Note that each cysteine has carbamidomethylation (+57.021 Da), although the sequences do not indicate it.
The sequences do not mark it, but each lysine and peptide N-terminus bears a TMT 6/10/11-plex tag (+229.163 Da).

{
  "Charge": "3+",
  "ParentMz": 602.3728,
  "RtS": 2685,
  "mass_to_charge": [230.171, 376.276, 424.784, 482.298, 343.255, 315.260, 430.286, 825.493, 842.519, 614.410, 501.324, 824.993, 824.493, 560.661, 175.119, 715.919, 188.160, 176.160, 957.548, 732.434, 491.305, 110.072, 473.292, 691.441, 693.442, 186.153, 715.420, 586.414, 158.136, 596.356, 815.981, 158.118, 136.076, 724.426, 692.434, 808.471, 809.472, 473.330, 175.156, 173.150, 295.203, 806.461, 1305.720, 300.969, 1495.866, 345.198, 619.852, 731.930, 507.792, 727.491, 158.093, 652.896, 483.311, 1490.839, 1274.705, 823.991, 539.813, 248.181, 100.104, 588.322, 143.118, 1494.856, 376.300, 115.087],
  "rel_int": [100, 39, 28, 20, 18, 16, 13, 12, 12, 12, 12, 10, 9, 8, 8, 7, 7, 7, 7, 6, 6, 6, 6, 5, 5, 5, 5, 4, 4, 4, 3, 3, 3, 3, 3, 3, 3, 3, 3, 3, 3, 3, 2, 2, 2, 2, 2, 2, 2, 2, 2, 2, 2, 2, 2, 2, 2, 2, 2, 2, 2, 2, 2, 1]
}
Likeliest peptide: ISALLDDKDK
Confidence: 99%
Lower-ranked matches: none
PTMs: only the fixed ones | Monoisotopic mass: 1804.0914 Da | Explained intensity: 67% | Backbone bonds with an ion: 9 of 9 | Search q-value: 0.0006 | Taxon: Mus musculus | Observed mass: 1804.097 Da | Residues whose order the peaks leave open: none
Fragment annotation:
* 230.171 = whole tag
* 376.276 = y1
* 424.784 = y3²⁺
* 482.298 = y4²⁺
* 343.255 = b1
* 315.260 = a1
* 430.286 = b2
* 842.519 = b6
* 614.410 = b4
* 501.324 = b3
* 715.919 = b9²⁺ isotope
* 957.548 = b7
* 491.305 = y2
* 473.292 = y2-H2O
* 715.420 = b9²⁺
* 586.414 = a4
* 596.356 = y6²⁺
* 473.330 = a3
* 731.930 = y9²⁺
* 727.491 = b5
* 652.896 = y7²⁺
* 483.311 = b3-H2O
* 539.813 = y5²⁺
* 588.322 = internal DDK

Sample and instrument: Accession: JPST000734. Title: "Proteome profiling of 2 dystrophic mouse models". Sampled organism(s): Mus musculus. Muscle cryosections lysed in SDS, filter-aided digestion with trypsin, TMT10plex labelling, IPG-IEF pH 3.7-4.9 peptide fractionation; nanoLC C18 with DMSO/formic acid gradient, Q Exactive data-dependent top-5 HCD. Sample conditions: strain: C57BL/6 background; material: tibialis anterior muscle; health: mixed: healthy and Duchenne muscular dystrophy models; time: 80 weeks of age; multiplexed genotypes: wild type, mdx, mdx52 (3 mice each); fraction: IEF fraction 53. Digestion protease: trypsin. MS/MS on Q Exactive, fragmentation by HCD.